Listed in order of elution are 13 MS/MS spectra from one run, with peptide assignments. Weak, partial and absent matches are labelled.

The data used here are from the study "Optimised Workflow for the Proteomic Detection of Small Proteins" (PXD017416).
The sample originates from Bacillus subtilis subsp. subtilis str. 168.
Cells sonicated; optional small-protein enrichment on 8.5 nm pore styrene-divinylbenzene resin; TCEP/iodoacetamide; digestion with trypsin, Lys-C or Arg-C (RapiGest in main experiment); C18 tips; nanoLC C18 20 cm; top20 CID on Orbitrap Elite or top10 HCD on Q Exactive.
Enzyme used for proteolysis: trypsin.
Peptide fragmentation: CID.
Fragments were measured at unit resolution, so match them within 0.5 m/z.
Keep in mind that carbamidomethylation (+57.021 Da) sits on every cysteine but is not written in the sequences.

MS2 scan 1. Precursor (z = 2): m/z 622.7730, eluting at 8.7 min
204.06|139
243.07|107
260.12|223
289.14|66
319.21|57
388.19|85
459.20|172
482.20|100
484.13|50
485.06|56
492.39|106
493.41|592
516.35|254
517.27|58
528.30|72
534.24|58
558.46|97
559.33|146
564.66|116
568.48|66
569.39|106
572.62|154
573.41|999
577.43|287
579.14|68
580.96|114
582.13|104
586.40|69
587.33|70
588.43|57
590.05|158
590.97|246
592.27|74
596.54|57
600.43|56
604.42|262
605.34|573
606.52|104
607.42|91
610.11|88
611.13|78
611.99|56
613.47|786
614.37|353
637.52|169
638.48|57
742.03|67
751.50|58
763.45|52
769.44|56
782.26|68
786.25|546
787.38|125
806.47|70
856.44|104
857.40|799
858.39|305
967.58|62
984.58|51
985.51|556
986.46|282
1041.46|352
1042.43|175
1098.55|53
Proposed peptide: VCKACGSYN(deam)GK - very strong
Species: Bacillus subtilis
Assignments:
573.41	y10++
857.40	y8
613.47	p-H2O++
493.41	y9++
985.51	y9
786.25	y7
1041.46	b9
858.39	y8 isotope
986.46	y9 isotope
260.12	b2
1042.43	b9 isotope
459.20	b4
204.06	y2
787.38	y7 isotope
569.39	y5
482.20	y4
388.19	b3
967.58	y9-H2O
319.21	y3
769.44	y7-NH3
1098.55	b10
763.45	b7

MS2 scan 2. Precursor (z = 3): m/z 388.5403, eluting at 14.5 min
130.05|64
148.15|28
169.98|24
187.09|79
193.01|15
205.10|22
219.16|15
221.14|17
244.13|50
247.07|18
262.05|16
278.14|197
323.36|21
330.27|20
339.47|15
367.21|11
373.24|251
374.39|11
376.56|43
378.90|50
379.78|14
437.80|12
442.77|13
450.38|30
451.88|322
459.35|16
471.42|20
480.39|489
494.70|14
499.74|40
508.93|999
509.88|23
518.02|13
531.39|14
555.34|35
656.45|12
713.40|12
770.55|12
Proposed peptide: unidentified

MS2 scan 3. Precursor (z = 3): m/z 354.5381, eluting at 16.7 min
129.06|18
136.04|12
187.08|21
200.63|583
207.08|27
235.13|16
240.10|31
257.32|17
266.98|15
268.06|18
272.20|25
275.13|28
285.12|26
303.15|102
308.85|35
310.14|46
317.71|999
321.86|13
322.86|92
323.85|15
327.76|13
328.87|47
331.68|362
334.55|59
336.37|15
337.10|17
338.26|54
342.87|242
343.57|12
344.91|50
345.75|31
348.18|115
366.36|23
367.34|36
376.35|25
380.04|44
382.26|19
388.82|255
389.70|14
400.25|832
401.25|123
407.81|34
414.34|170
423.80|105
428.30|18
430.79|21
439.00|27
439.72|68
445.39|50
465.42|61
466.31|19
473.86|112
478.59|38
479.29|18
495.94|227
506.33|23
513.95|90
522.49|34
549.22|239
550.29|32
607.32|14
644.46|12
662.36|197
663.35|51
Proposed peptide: unknown

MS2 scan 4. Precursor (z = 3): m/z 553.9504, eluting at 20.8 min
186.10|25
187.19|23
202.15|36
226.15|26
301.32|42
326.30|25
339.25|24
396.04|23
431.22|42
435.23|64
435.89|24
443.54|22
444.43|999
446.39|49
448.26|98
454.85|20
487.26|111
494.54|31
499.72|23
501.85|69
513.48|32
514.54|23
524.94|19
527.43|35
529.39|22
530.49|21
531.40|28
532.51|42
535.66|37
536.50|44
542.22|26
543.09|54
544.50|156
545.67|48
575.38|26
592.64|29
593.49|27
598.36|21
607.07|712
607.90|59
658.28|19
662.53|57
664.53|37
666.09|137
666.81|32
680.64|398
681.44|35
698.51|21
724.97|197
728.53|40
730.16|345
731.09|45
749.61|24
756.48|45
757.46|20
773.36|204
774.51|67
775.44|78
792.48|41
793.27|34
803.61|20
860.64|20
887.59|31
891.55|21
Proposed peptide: SNVM(ox)PLDPKTGEVTR - very strong
Species: Bacillus subtilis
Assignments:
444.43	y8++
607.07	y11++
680.64	y12++
730.16	y13++
773.36	b7
544.50	y5-NH3
487.26	y13+++ or y4-NH3
448.26	b4
774.51	b7 isotope
662.53	y6
545.67	y5-NH3 isotope
301.32	b3
202.15	b2
887.59	y8
396.04	y7++

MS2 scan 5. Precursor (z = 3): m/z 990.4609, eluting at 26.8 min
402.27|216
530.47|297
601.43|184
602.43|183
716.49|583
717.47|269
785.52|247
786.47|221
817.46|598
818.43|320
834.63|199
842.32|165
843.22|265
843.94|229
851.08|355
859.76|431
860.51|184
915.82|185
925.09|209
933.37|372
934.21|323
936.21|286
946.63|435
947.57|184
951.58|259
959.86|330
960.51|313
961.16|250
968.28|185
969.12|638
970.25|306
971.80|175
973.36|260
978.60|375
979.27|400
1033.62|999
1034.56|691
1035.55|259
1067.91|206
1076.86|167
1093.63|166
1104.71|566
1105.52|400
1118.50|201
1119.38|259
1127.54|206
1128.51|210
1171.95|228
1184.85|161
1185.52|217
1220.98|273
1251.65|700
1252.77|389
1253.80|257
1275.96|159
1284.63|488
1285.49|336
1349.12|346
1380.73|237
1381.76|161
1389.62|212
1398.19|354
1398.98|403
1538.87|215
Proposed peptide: KQNQQSAGQQGQ(deam)FGTEFASETDAQQVR - very weak; KQNQQSAGQQ(deam)GQFGTEFASETDAQQVR - very weak; KQNQQSAGQ(deam)QGQFGTEFASETDAQQVR - very weak
Localization is not certain.
Species: Bacillus subtilis
Assignments under the best match:
1033.62	y9
1251.65	y11
1034.56	y9 isotope
969.12	b18++
817.46	y7
716.49	y6
1104.71	y10
1284.63	b12 or b24++
946.63	y8
859.76	b16++
1105.52	y10 isotope
1252.77	y11 isotope
933.37	b17++
851.08	b16-H2O++
1398.19	b26++
818.43	y7 isotope
530.47	y4
1220.98	b23++
717.47	y6 isotope
785.52	b7
1380.73	y12
1171.95	y22++
1185.52	b22++
402.27	y3
1538.87	y14
1128.51	y21++
1127.54	b21++
834.63	y15-H2O++
601.43	y5
947.57	y8 isotope
1381.76	y12 isotope

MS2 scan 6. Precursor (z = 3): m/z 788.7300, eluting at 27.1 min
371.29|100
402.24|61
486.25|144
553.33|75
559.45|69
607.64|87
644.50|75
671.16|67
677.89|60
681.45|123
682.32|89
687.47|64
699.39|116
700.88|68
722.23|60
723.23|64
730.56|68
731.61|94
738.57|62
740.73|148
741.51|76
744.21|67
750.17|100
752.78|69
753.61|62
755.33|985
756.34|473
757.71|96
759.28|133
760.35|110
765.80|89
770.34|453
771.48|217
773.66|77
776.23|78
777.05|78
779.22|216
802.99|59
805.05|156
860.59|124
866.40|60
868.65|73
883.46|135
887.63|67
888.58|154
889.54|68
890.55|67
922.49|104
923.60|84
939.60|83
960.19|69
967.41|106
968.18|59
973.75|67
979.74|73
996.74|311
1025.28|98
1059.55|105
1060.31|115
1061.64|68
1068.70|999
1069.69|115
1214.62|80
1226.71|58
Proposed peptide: VKSDTIDYSKTEIQPGDDVPR with an M+1 precursor - very strong
Species: Bacillus subtilis
Assignments:
1068.70	y19++
755.33	y7
756.34	y7 isotope
996.74	b18++ or y9
805.05	b14++
740.73	b13++
486.25	y4
883.46	y8
759.28	b7
860.59	y15++
967.41	y17++
1059.55	y19-H2O++
922.49	b8
371.29	y3
1025.28	y18++
939.60	b17++
644.50	b6
402.24	a4
866.40	y8-NH3
677.89	y12++
802.99	y14++
1226.71	y11

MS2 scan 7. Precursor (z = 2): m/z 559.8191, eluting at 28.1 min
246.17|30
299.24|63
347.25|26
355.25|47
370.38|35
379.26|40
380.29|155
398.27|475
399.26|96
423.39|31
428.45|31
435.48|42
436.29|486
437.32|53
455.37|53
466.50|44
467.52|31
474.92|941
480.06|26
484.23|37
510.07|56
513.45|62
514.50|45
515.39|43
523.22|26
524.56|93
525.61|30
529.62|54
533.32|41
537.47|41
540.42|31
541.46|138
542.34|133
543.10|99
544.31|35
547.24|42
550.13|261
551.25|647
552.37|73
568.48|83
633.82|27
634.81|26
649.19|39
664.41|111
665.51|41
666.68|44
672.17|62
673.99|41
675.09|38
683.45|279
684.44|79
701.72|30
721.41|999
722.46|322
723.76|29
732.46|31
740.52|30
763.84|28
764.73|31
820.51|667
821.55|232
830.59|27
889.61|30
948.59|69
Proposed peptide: AVKVGIN(deam)GFGR - very strong
Species: Bacillus subtilis
Assignments:
721.41	y7
474.92	y9++
820.51	y8
436.29	y4
398.27	b4
722.46	y7 isotope
683.45	b7
821.55	y8 isotope
380.29	b4-H2O
664.41	y6
399.26	b4 isotope
524.56	y10++
568.48	b6
684.44	b7 isotope
948.59	y9
299.24	b3
455.37	b5
533.32	y5-H2O
379.26	y3
370.38	a4
540.42	a6
740.52	b8

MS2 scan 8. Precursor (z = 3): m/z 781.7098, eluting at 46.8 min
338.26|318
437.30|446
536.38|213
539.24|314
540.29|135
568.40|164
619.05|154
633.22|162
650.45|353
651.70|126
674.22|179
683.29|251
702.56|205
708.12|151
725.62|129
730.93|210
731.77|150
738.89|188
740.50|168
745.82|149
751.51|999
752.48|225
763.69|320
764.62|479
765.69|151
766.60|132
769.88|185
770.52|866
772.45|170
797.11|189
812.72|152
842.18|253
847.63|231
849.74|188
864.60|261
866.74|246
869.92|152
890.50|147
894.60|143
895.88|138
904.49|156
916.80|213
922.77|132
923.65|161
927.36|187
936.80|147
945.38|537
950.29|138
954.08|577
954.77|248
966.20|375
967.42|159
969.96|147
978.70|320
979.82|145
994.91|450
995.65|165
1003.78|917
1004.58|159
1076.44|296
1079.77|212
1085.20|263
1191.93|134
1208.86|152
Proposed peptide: GHNFFVFTNAETNLTNVVYR - very strong
Species: Bacillus subtilis
Assignments:
751.51	y6
1003.78	b18++
954.08	b17++
437.30	y3
650.45	y5
978.70	y8
338.26	y2
1085.20	b19++
864.60	y7
847.63	b15++
752.48	y6 isotope
536.38	y4
1079.77	y9
797.11	b14++
740.50	b13++
568.40	b10++
904.49	b16++
979.82	y8 isotope

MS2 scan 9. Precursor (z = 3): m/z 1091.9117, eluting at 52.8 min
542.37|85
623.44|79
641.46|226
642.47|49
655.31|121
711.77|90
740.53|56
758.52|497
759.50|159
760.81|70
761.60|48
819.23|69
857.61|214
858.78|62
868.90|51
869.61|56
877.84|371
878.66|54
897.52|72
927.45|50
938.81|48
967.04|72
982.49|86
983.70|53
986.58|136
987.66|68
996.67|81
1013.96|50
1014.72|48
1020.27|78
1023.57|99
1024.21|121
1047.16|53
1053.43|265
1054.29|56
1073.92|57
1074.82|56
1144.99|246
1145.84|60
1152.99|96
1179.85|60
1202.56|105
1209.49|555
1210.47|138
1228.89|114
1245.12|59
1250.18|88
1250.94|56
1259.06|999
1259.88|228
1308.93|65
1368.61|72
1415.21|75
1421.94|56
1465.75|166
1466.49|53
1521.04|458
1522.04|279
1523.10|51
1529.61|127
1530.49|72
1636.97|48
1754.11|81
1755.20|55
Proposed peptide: LVLNVGYSHPVEIVPEEGIEIEVPSQTKVV - very strong
Species: Bacillus subtilis
Assignments:
1259.06	b23++
1209.49	b22++
758.52	y7
1521.04	b14 or b28-NH3++
877.84	y16++
1144.99	b21++
857.61	y8
1465.75	b27++ or y27-H2O++
986.58	y9
1529.61	b28++
655.31	b12++
1228.89	y11
1023.57	b19++
711.77	b13++
1754.11	y16
967.04	b18++
987.66	y9 isotope
858.78	y8 isotope
1179.85	b11
740.53	y7-H2O
1421.94	b13
1755.20	y16 isotope
938.81	b17++

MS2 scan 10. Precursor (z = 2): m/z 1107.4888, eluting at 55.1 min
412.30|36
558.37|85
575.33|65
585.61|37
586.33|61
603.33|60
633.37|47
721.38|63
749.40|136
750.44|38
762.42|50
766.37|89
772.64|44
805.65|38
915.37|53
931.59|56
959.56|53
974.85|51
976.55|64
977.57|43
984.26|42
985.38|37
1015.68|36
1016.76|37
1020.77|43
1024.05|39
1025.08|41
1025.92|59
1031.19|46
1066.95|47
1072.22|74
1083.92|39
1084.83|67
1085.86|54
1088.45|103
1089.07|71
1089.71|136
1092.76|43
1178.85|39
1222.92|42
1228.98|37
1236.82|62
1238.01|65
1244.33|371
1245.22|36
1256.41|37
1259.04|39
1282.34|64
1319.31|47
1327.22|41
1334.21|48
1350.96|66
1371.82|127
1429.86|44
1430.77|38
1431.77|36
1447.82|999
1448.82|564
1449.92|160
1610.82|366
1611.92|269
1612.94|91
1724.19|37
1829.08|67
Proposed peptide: YPDNIYPN(deam)METLEELTDR - weak; YPDNIYPNMETLEELTDR with an M+1 precursor - very weak; YPDN(deam)IYPNMETLEELTDR - very weak
Species: Bacillus subtilis
Assignments under the best match:
749.40	b6-NH3
1088.45	y9-NH3
766.37	b6
575.33	a5
976.55	y8
1236.82	y10
586.33	b5-NH3
603.33	b5
959.56	y8-NH3
762.42	y6
633.37	y5
750.44	b6-NH3 isotope

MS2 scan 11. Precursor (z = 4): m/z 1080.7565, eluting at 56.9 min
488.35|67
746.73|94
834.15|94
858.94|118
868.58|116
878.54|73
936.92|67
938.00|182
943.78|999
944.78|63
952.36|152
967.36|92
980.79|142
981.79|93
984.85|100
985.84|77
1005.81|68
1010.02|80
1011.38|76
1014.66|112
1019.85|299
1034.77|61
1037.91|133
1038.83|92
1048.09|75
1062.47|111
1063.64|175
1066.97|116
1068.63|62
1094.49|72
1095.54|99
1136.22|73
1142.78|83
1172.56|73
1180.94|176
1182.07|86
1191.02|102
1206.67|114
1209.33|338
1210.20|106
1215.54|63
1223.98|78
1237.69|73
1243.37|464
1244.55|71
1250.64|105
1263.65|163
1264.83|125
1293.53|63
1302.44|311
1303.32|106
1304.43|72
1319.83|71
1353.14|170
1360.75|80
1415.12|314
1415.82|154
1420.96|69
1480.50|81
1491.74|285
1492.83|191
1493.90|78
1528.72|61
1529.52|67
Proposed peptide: LKSLEHFYNMPMPQ(deam)WGGDLNSLNFDEITYYVKPSER - very weak; LKSLEHFYN(deam)MPMPQWGGDLNSLNFDEITYYVKPSER - very weak; LKSLEHFYNMPMPQWGGDLN(deam)SLNFDEITYYVKPSER - very weak; LKSLEHFYNMPMPQWGGDLNSLNFDEITYYVKPSER with an M+1 precursor - very weak
Assignments under the best match:
943.78	y24+++
1209.33	y21++
1415.12	y24++
1302.44	y22++
1019.85	y26+++
1491.74	b12
1492.83	b12 isotope
1180.94	y20++ or b20++
1063.64	y27+++
1263.65	b10
952.36	b15++
1037.91	y17++
1264.83	b10 isotope
1066.97	b18++
868.58	y22+++
1250.64	y31+++
746.73	b12++
1142.78	y9
1480.50	y25++
1360.75	b11
1223.98	b21++
1237.69	y10-H2O
878.54	y7
1094.49	y18++
1529.52	y26++
488.35	y4

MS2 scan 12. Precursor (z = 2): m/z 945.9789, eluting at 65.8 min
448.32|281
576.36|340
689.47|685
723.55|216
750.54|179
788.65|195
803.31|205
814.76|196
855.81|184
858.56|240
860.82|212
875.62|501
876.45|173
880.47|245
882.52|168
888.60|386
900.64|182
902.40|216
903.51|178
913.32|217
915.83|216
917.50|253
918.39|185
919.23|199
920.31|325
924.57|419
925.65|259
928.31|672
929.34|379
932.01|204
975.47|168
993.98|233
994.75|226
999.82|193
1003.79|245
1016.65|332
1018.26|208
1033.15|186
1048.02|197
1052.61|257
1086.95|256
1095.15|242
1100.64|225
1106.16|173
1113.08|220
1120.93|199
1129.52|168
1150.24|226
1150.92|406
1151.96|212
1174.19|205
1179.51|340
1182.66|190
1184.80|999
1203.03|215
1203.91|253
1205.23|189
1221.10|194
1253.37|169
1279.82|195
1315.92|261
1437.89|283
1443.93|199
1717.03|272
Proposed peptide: (+26)-SNILGTEFQSVLQCIR - moderate
Assignments:
1184.80	b11-H2O
689.47	y5
875.62	y7
1150.92	y9
888.60	b8
576.36	y4
1016.65	b9
1437.89	y12
448.32	y3
1717.03	b15
1315.92	b12
1003.79	y8
858.56	y7-NH3
723.55	b7-H2O
1151.96	y9 isotope
1443.93	b13
1279.82	y10
788.65	y6
876.45	y7 isotope

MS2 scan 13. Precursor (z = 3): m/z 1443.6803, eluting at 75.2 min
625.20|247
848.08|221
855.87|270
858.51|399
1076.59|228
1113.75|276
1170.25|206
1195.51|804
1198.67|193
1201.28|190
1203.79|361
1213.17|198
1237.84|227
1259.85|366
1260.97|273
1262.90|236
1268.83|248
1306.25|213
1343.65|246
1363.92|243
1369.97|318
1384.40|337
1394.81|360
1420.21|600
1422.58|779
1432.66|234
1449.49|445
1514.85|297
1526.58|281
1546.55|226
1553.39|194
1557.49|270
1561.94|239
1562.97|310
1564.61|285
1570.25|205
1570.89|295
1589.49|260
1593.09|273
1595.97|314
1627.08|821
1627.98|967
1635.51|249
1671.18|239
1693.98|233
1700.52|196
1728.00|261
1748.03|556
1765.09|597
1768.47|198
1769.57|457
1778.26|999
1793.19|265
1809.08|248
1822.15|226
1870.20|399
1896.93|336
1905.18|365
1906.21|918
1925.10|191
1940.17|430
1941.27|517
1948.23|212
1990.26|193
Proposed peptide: TTDVTGIIHLPEGVEM(ox)VMPGDN(deam)TEMNVELISTIAIEEGTR - very weak; TTDVTGIIHLPEGVEMVM(ox)PGDN(deam)TEMNVELISTIAIEEGTR - very weak; TTDVTGIIHLPEGVEM(ox)VMPGDNTEMN(deam)VELISTIAIEEGTR - very weak
Localization is not certain.
Assignments under the best match:
1778.26	b33++
1195.51	y22++
1765.09	y32++
1941.27	b18 isotope
1940.17	b18
1870.20	b35++
1259.85	b12-H2O
1905.18	y17
1384.40	y25++
1562.97	b15
1570.89	b29++
1260.97	b12-H2O isotope
855.87	b16++
1809.08	b17
1268.83	b24-H2O++
1561.94	b29-H2O++
1671.18	b31++
1076.59	y10
1948.23	y36-H2O++
1213.17	b23++
1990.26	b37-H2O++